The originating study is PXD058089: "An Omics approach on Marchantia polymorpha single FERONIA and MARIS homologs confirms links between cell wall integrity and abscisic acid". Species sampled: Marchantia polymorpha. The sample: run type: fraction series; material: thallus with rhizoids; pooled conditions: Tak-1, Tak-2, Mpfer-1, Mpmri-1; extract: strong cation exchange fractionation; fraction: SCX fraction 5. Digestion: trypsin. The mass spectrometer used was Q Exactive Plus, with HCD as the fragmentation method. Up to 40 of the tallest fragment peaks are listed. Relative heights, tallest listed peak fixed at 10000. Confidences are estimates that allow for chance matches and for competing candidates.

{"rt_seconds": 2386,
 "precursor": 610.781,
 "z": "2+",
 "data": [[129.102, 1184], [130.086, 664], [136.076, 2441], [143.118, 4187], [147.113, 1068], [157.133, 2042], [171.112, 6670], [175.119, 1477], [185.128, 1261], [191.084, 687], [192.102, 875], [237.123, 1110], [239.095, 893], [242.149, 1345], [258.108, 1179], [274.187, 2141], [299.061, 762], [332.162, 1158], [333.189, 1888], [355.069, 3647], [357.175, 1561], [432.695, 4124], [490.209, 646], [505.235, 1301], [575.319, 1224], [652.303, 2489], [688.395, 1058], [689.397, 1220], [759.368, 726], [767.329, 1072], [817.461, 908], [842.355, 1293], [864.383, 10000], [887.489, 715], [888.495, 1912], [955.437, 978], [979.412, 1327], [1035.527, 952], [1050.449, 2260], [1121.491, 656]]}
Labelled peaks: 175.119 y1 +R | 333.189 y3 +GT | 505.235 y5 +GD | 652.303 y6 +F | 767.329 y7 +D | 864.383 y8 +P | 432.695 y8++ | 979.412 y9 +D | 490.209 y9++ | 1050.449 y10 +A | 1121.491 y11 +A | 171.112 b2 +VA | 242.149 b3 +A | 357.175 b4 +D | 143.118 a2 | 258.108 int(AAD)
First choice: VAADPDFGDGTR (99%)
Mods: none
Elemental formula: C51H77N15O20
Calculated monoisotopic mass: 1219.5469 Da
Cleavages seen: 9 of 11
Residues whose order the peaks leave open: G8-D9, G10-T11